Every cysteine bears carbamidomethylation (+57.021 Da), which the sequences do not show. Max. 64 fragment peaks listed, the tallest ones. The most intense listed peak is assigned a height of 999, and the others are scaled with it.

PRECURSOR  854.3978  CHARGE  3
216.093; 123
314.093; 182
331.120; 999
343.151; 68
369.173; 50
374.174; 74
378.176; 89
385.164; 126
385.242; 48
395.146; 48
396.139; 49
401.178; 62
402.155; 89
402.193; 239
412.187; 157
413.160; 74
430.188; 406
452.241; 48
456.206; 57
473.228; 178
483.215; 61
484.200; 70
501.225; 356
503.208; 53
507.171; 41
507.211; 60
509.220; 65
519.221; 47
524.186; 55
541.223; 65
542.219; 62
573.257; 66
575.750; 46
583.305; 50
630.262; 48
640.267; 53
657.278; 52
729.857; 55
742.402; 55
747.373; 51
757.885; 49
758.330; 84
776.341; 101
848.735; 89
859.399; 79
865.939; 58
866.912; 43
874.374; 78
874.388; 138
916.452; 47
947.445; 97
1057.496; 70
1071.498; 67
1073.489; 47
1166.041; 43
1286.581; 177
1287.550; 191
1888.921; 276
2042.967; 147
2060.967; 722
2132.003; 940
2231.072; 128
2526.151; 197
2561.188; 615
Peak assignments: -
Candidate: unassigned
Precursor neutral mass: 2560.172 Da

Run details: The proteins were cleaved with trypsin.